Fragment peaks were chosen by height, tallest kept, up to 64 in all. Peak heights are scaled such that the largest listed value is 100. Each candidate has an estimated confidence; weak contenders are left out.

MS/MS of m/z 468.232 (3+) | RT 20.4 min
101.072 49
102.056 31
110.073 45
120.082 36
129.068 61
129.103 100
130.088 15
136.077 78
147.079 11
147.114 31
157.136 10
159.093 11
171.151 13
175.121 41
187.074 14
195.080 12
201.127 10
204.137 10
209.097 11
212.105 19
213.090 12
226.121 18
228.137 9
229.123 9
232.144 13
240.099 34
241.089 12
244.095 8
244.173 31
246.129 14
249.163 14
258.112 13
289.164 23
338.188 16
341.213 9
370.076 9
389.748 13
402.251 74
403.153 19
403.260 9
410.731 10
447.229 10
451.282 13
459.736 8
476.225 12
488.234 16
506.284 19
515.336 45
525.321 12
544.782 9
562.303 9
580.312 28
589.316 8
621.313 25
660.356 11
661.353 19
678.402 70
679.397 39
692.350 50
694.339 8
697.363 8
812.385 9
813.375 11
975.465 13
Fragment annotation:
y1: 147.114
y2: 204.137
y4: 447.229
y6: 697.363
y7: 812.385
y8: 975.465
y8²⁺: 488.234
y9²⁺: 544.782
b2: 129.068
b3: 244.095
y1-H2O: 129.103
y1-NH3: 130.088
a2: 101.072
internal ADA: 258.112
imm. E: 102.056
imm. H: 110.073
imm. Y: 136.077
Best match: GADAIYDHINEGK
Estimated confidence: very strong
Other candidates: none
Mods: none
Calculated mass: 1401.6525 Da
Explained intensity: 35%
Cleavages seen: 9 of 12
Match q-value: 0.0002
Organism: Homo sapiens
Precursor neutral mass: 1401.674 Da
Specificity: one end was not made by the enzyme
Order not shown by the fragments: G1-A2, H8-I9, N10-E11

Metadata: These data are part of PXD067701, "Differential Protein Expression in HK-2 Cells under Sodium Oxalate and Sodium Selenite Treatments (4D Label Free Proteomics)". The origin of the sample is Homo sapiens. Experimental condition: strain: HK-2; material: cells; treatment: sodium oxalate. The digest was prepared with trypsin. Note that the data were acquired on Q Exactive with HCD fragmentation.